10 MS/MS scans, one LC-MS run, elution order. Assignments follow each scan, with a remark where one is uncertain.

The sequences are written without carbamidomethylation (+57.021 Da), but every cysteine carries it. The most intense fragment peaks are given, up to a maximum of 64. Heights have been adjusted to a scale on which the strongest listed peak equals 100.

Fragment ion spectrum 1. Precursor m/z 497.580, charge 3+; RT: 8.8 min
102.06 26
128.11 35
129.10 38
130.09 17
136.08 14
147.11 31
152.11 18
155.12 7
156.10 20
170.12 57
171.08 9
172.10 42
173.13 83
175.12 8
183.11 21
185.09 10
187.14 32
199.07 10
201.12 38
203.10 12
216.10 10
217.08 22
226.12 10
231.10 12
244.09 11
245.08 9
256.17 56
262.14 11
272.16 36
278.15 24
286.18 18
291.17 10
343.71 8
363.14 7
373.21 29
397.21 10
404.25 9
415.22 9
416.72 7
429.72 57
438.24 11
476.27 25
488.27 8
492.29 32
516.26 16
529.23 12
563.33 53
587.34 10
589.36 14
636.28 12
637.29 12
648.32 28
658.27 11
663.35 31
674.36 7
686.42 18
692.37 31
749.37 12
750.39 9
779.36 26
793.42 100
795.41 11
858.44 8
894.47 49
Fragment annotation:
102.06  a1
129.10  y1-18
130.09  y1-17
147.11  y1
199.07  b2-18
217.08  b2
262.14  y2
286.18  y4-18^2+
343.71  y5^2+
476.27  y3
529.23  b5-18
589.36  y4
658.27  b6-18
Sequence: ESSKDEEPLK(+86.04)DK
Assignment confidence: 90%

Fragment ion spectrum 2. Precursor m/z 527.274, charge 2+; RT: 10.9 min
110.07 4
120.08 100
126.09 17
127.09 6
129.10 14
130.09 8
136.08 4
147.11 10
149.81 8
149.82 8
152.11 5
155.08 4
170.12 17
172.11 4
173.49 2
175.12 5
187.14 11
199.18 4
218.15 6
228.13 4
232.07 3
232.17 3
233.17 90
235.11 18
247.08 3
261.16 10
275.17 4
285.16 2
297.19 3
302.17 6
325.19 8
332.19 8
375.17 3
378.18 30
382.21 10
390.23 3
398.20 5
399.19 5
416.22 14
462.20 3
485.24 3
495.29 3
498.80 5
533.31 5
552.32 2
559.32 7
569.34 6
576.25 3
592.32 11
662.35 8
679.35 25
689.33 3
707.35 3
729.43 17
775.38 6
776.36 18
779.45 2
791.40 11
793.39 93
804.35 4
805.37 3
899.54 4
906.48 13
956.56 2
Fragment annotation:
120.08  imm F
129.10  y1-18
130.09  y1-17
147.11  y1
218.15  y2
228.13  IN internal
232.07  CA internal
233.17  a2
261.16  b2
302.17  SK(+86.04) internal
375.17  K(+86.04)C internal
378.18  y3
398.20  NSK(+86.04)-18 internal
416.22  NSK(+86.04) internal
462.20  SK(+86.04)C internal
576.25  NSK(+86.04)C internal
592.32  y4
679.35  y5
775.38  y6-18
776.36  y6-17
793.39  y6
906.48  y7
Sequence: FINSK(+86.04)CAK
Assignment confidence: 90%

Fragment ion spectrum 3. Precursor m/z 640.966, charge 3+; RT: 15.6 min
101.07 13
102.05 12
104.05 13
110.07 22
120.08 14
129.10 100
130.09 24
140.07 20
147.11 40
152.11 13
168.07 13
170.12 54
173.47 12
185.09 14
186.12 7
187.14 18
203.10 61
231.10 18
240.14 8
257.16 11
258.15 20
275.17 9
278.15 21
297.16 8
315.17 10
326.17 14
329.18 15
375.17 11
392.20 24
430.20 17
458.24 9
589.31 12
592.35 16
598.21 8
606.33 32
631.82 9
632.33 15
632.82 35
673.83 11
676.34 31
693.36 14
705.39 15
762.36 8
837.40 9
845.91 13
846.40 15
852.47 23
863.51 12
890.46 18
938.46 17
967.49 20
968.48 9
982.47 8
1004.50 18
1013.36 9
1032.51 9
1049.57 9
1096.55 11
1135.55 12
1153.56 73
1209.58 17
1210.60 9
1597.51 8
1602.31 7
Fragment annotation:
101.07  imm Q
102.05  imm E
110.07  imm H
120.08  imm F
129.10  y1-18
130.09  y1-17
147.11  y1
203.10  a2
231.10  b2
257.16  y2-18
258.15  y2-17
275.17  y2
329.18  GK(+86.04)G internal
592.35  y5
673.83  y11^2+
845.91  y14^2+
846.40  y14^2+ M+1
863.51  y7
1049.57  y9
1209.58  y10
Sequence: TEDTQHCGEGK(+86.04)GFLQK
Assignment confidence: 85%

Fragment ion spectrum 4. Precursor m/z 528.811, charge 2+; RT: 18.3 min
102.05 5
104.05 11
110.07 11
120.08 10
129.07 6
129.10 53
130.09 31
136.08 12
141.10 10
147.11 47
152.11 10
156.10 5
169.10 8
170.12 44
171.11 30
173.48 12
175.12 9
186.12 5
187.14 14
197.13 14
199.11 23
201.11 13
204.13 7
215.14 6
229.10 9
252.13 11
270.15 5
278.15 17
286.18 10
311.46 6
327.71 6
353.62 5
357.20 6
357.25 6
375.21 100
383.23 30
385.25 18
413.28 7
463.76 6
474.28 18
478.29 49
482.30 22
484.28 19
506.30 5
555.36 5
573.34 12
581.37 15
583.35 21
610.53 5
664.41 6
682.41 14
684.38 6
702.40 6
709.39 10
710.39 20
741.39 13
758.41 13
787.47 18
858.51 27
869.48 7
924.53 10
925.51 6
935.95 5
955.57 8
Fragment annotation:
104.05  imm M
129.10  y1-18
130.09  y1-17
141.10  PA-28 internal
147.11  y1
169.10  PA internal
171.11  a2
197.13  VP internal
199.11  b2
201.11  PM-28 internal
229.10  PM internal
252.13  b3-18
270.15  b3
278.15  y2
286.18  AK(+86.04) internal
357.20  y3-18
375.21  y3
383.23  PAK(+86.04) internal
385.25  AK(+86.04)V internal
474.28  y4
478.29  y8^2+
482.30  PAK(+86.04)V internal
484.28  b4
573.34  y5
581.37  PAK(+86.04)VV internal
583.35  b5
664.41  b6-18
682.41  b6
787.47  y6
858.51  y7
955.57  y8
Sequence: TPAK(+86.04)VVPMK
Assignment confidence: 90%

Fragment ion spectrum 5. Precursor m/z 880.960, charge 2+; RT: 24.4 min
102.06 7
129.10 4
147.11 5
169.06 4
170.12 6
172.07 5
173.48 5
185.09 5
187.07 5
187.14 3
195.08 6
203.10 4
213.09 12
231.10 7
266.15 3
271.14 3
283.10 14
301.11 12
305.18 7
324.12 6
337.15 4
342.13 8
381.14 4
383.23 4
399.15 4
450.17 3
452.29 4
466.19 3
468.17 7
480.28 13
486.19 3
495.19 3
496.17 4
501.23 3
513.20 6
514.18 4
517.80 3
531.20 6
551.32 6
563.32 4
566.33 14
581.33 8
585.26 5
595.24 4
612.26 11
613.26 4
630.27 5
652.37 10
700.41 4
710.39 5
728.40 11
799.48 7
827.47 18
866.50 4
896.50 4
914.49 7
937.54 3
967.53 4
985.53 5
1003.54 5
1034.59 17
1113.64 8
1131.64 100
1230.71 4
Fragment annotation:
102.06  a1
129.10  y1-18
147.11  y1
169.06  EG-18 internal
172.07  GN internal
187.07  EG internal
203.10  a2
213.09  b2-18
231.10  b2
266.15  PPA internal
271.14  GNV internal
283.10  EGN-18 internal
301.11  EGN internal
305.18  y3
342.13  b3-18
383.23  PAK(+86.04) internal
399.15  b4-18
480.28  PPAK(+86.04) internal
513.20  b5-18
514.18  b5-17
517.80  y9^2+
531.20  b5
551.32  y5
566.33  y10^2+
581.33  PPAK(+86.04)T internal
612.26  b6-18
630.27  b6
652.37  y6
728.40  PPAK(+86.04)TF internal
866.50  y7
937.54  y8
1034.59  y9
1113.64  y10-18
1131.64  y10
1230.71  y11
Sequence: ETEGNVPPAK(+86.04)TFVSAK
Assignment confidence: 90%

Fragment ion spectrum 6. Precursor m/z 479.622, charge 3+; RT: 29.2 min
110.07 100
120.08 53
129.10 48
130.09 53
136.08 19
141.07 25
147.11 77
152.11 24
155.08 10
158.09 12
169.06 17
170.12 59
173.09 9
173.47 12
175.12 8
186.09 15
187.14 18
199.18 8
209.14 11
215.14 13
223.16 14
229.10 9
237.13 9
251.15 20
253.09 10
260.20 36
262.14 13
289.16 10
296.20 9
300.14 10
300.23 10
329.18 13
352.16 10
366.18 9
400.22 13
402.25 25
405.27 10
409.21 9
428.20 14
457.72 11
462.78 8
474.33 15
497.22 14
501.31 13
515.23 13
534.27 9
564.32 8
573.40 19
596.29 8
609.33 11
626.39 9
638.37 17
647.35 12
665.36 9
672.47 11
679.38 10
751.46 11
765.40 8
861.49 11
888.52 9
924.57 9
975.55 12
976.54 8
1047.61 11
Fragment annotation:
110.07  imm H
129.10  y1-18
130.09  y1-17
147.11  y1
158.09  a2
169.06  b2-17
186.09  b2
187.14  y3^2+
260.20  y2
352.16  DHV internal
366.18  LDH internal
400.22  b3
405.27  y7^2+
462.78  y8^2+
474.33  y4
573.40  y5
626.39  y10^2+
672.47  y6
765.40  b6
Sequence: ANK(+86.04)LDHVVTIIK
Assignment confidence: 90%

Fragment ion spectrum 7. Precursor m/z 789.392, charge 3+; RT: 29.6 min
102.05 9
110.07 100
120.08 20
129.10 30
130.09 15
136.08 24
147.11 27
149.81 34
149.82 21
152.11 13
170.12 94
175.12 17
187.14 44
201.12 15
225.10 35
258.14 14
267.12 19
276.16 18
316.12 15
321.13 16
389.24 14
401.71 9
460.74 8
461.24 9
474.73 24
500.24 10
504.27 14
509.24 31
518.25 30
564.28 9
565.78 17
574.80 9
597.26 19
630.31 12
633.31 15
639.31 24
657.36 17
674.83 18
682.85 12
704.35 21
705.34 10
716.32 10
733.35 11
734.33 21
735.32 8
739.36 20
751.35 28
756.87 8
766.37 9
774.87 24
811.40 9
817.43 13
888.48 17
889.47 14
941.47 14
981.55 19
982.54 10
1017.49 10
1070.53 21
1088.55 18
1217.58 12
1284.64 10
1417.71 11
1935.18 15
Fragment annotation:
102.05  imm E
110.07  imm H
129.10  y1-18
130.09  y1-17
147.11  y1
201.12  SL internal
225.10  b2
258.14  y2-18
276.16  y2
316.12  AED internal
389.24  y3
474.73  b8^2+
504.27  y4
509.24  b9-18^2+
518.25  b9^2+
565.78  b10-18^2+
574.80  b10^2+
597.26  b6
630.31  b11-18^2+
633.31  y5
639.31  b11^2+
674.83  b12^2+
704.35  y6
716.32  b7-18
734.33  b7
739.36  b13^2+
774.87  b14^2+
817.43  y7
888.48  y8
1017.49  y9
1070.53  y10-18
1088.55  y10
1217.58  y11
1417.71  y13
Sequence: HSSLGDHK(+86.04)SLEAEALAEDIEK via the M+1 peak
Assignment confidence: 90%

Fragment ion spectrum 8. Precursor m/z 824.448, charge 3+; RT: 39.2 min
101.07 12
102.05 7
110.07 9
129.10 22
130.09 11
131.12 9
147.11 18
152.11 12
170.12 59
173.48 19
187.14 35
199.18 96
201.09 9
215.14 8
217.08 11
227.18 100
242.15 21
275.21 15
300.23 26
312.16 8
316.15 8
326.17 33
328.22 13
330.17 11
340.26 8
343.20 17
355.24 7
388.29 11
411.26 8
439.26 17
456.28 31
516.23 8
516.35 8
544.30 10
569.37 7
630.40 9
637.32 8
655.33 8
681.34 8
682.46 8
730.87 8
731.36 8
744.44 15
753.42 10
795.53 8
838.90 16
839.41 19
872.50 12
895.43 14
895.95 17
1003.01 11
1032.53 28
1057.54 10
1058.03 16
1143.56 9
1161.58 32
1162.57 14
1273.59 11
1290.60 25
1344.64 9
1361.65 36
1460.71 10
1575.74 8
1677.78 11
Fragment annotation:
101.07  imm Q
102.05  imm E
129.10  y1-18
130.09  y1-17
147.11  y1
187.14  LT-28 internal
199.18  a2
201.09  AE internal
215.14  LT internal
217.08  TD internal
227.18  b2
242.15  IQ internal
275.21  y2
300.23  K(+86.04)L-28 internal
312.16  LTD-18 internal
316.15  TDV internal
328.22  K(+86.04)L internal
330.17  LTD internal
340.26  b3
343.20  QK(+86.04) internal
355.24  LIQ internal
388.29  y3
456.28  IQK(+86.04) internal
516.35  y4
544.30  K(+86.04)LTD internal
569.37  LIQK(+86.04) internal
630.40  y5
681.34  y11^2+
682.46  b5
730.87  y12^2+
744.44  y6
795.53  b6
838.90  y14^2+
872.50  y7
895.43  y15^2+
1032.53  y8
1057.54  y17-18^2+
1058.03  y17-17^2+
1143.56  y9-18
1161.58  y9
1273.59  y10-17
1290.60  y10
1344.64  y11-17
1361.65  y11
1460.71  y12
1575.74  y13
Sequence: LLIQK(+86.04)LTDVAEECQNNQLKK
Assignment confidence: 90%

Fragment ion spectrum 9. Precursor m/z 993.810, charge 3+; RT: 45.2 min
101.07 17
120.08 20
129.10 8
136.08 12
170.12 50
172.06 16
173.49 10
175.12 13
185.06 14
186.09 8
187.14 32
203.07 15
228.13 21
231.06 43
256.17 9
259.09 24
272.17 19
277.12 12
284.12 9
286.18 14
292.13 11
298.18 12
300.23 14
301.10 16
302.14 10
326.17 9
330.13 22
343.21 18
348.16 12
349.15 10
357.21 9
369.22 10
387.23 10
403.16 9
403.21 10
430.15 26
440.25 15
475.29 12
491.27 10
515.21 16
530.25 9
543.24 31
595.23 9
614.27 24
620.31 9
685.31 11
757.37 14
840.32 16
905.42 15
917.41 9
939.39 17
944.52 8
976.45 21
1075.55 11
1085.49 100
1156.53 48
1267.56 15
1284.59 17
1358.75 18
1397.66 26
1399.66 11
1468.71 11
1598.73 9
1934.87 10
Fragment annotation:
101.07  imm Q
120.08  imm F
129.10  y1-18
136.08  imm Y
203.07  a2
231.06  b2
292.13  GYA internal
302.14  a3
330.13  b3
348.16  FEA internal
349.15  QGY internal
357.21  AAK(+86.04) internal
369.22  AK(+86.04)T-18 internal
387.23  AK(+86.04)T internal
491.27  y4
515.21  b5
595.23  PACHE internal
620.31  y5
757.37  y6
917.41  y7
1085.49  y9
1156.53  y10
1267.56  y11-17
1284.59  y11
1397.66  y12
1468.71  y13
Sequence: DDVQGYAAK(+86.04)TVFEALQAPACHENMVK via the M+1 peak
Assignment confidence: 40%

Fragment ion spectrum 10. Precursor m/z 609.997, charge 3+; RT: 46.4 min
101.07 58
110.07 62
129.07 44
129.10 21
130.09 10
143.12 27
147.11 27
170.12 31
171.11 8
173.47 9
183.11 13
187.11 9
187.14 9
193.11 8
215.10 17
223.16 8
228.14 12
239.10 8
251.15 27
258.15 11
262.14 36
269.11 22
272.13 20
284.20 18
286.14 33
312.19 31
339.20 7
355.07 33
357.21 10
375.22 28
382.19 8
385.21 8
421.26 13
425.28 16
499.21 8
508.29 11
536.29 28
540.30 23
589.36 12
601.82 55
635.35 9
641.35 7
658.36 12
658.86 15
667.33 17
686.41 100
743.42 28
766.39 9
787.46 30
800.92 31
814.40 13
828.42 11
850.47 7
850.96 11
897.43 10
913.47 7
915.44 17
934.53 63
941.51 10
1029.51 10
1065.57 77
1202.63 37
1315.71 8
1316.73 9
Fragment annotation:
101.07  a2
110.07  imm H
129.07  b2
129.10  y1-18
130.09  y1-17
143.12  AV-28 internal
147.11  y1
171.11  AV internal
187.11  VD-28 internal
215.10  VD internal
223.16  LH-28 internal
228.14  b3
251.15  LH internal
262.14  y2
269.11  HM internal
272.13  VDG internal
284.20  GIL internal
286.14  AVD internal
312.19  PK(+86.04) internal
357.21  y3-18
375.22  y3
382.19  LHM internal
385.21  VDGI internal
421.26  GILH internal
425.28  PK(+86.04)L internal
540.30  PK(+86.04)LD internal
589.36  y4
601.82  y9^2+
658.36  y10^2+
658.86  y10^2+ M+1
686.41  y5
743.42  y12^2+
787.46  y6
800.92  y13^2+
850.47  y14^2+
850.96  y14^2+ M+1
934.53  y7
1065.57  y8
1202.63  y9
1315.71  y10
1316.73  y10 M+1
Sequence: GAVDGILHMFTPK(+86.04)LDK
Assignment confidence: 90%

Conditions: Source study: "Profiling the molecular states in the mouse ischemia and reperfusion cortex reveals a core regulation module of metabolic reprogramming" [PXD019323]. Sample: Mus musculus. Brain tissue lysed in 8 M urea, reduced, alkylated, trypsin digested; lactylpeptides enriched with pan anti-lactyllysine antibody beads; nanoLC (EASY-nLC 1000, 15 cm C18) on Q Exactive Plus, DDA top 12. Protease for the digest: trypsin. Instrument: Q Exactive Plus, HCD.